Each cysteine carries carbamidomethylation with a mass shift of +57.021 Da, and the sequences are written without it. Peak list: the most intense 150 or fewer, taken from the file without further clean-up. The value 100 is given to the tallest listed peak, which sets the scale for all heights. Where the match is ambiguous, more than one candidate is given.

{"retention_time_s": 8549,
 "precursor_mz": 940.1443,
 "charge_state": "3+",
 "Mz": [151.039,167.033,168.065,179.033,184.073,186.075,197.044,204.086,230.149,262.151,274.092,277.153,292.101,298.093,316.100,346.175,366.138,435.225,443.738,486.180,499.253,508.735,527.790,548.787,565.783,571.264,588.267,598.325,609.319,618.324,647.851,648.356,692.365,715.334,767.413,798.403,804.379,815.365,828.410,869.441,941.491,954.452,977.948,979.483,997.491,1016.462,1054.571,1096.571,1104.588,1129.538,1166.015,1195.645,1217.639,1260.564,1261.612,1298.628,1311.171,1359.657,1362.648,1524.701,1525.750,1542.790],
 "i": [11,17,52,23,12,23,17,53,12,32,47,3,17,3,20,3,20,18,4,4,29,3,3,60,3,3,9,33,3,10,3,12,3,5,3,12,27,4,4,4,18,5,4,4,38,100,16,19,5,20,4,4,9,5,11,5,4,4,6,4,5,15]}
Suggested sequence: M[Oxidation]PELTPLAQVVVYTMLPDGEAVADSR (prob. 0.90)
Modifications: oxidation on M1
Error: +6.5 ppm
Explained intensity: 31%
Bond coverage: 12 of 25
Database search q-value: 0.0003
Assigned peaks:
y2+: 262.151
y10++: 508.735
b5+: 588.267
y6+: 618.324
b7+: 798.403
y8+: 804.379
b8+: 869.441
b9-H2O+: 979.483
b9+: 997.491
y10+: 1016.462
b10+: 1096.571
y11+: 1129.538
b11+: 1195.645
y14+: 1524.701

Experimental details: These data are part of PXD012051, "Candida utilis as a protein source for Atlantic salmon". Derived from Salmo salar. Enzymatic digestion was performed using trypsin. Measurements were performed with Q Exactive as the instrument.